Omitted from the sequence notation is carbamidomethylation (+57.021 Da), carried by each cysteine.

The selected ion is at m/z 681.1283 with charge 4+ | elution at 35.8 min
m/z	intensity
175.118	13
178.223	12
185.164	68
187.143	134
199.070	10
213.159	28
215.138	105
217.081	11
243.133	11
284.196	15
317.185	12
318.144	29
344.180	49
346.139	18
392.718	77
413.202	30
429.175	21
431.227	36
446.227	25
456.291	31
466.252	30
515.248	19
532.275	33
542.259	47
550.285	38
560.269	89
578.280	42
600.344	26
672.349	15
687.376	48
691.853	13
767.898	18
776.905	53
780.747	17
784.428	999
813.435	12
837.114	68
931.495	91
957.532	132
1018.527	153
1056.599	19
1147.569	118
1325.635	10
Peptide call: VIAVDANPDRGTLSQKVPLETAATVR
Probability correct: 0.60
Peak assignments: 175.118 = y1; 185.164 = a2; 213.159 = b2; 284.196 = b3; 600.344 = y6-H2O; 813.435 = y23+++; 837.114 = y24+++; 957.532 = y9; 1056.599 = y10
Probably mixed in: TLESFPSGSPAIR, charge 2, m/z 681.36; its peaks: 215.138 = b2; 344.180 = b3; 456.291 = y4; 578.280 = b5; 687.376 = y7; 784.428 = y8; 931.495 = y9; 1018.527 = y10; 1147.569 = y11

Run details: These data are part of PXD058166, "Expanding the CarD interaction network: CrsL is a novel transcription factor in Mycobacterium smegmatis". The biological source of the sample is Mycolicibacterium smegmatis. Conditions of this sample: material: cells; genotype: CarD-FLAG; treatment: anhydrotetracycline induction; dose: 1 ng/mL anhydrotetracycline; time: stationary phase (24 h); medium: Middlebrook 7H9 with 0.2% glycerol and 0.05% Tween 80; extract: anti-FLAG immunoprecipitation eluate. Enzyme used for proteolysis: trypsin. The peptide ions were fragmented by HCD; the mass spectrometer was Orbitrap Fusion Lumos.